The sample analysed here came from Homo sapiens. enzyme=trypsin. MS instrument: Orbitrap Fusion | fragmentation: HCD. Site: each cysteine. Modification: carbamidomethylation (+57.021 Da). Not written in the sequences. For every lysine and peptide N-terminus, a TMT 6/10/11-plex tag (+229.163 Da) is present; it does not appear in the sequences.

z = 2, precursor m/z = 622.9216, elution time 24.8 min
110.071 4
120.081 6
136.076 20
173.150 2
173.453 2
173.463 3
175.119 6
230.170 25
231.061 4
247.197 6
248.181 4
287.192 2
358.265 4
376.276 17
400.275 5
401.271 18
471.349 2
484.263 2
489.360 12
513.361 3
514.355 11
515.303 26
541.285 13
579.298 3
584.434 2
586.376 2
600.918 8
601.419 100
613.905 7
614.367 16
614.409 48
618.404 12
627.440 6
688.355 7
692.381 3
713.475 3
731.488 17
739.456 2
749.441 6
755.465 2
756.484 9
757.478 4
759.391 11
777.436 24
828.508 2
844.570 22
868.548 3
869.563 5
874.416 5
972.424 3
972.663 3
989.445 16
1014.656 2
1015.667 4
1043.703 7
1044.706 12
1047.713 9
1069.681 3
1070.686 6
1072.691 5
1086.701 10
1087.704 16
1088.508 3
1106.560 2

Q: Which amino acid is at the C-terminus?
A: K, lysine.

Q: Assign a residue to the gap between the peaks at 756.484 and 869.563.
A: A gap of 113.079 fits leucine or isoleucine (L/I), residue mass 113.084.

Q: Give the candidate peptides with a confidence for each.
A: GLTLAALK
Reliability: fairly high
Close rivals: none

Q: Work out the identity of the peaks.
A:
376.276  y1
489.360  y2
287.192  b1
400.275  b2
614.409  b4
756.484  b6
869.563  b7
358.265  y1-18
471.349  y2-18
230.170  intact tag

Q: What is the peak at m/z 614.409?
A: The peak at m/z 614.409 belongs to b4, i.e. the first 4 residues (GLTL), charge 1+.

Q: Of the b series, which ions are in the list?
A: b1, b2, b4, b6 and b7.

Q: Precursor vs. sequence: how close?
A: Expected m/z 622.9208; deviation +1.4 ppm.